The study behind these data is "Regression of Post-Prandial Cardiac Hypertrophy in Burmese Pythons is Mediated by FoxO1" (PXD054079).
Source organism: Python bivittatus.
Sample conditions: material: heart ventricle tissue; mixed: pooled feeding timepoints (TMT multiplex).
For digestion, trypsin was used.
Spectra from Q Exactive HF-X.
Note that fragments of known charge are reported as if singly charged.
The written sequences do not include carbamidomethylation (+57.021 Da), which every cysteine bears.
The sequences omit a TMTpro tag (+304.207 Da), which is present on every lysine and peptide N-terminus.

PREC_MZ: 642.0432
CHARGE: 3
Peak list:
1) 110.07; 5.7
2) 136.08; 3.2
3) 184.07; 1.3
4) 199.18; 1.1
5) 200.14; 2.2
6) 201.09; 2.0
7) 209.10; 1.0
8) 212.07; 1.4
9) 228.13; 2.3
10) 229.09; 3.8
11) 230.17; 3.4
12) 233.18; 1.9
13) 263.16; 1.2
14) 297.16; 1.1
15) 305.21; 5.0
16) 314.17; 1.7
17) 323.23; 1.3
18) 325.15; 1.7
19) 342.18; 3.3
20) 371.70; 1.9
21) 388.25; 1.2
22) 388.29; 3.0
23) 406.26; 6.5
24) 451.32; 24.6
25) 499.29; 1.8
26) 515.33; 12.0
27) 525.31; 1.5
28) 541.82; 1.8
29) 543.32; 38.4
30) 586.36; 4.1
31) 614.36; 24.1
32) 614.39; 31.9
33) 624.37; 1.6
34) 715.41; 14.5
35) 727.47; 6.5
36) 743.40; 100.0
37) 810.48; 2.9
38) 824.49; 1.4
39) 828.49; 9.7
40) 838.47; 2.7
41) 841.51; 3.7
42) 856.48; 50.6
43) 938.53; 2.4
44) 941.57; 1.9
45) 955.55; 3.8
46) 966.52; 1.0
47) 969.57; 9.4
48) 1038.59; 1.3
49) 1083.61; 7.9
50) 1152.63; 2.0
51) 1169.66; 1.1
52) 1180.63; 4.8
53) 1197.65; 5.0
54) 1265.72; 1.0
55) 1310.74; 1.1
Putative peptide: THAELLNNLYK, probability 0.99
PTMs: only the fixed ones
Chemical formula: C75[13C]14H144N18[15N]4O24
Theoretical neutral mass: 1923.1075 Da
Matched intensity: 93%
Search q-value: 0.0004
Protein: Protein-L-isoaspartate O-methyltransferase (LOC103051268, A0A9F2QXS0)
Protein's organism: Python bivittatus
Labelled peaks: 110.07: imm(H) | 136.08: imm(Y) | 200.14: internal-LN-CO | 201.09: internal-AE | 209.10: internal-HA | 228.13: internal-LN | 229.09: internal-NN | 263.16: b2-H2O++ | 305.21: whole tag | 314.17: internal-AEL | 342.18: internal-LNN | 406.26: b1+ | 451.32: y1+ | 515.33: a2+ | 525.31: b2-H2O+ | 543.32: b2+ | 586.36: a3+ | 614.36: b3+ | 614.39: y2+ | 715.41: a4+ | 727.47: y3+ | 743.40: b4+ | 824.49: y4-NH3+ | 828.49: a5+ | 838.47: b5-H2O+ | 841.51: y4+ | 856.48: b5+ | 938.53: y5-NH3+ | 941.57: a6+ | 955.55: y5+ | 969.57: b6+ | 1083.61: b7+ | 1169.66: a8+ | 1180.63: b8-NH3+ | 1197.65: b8+ | 1310.74: b9+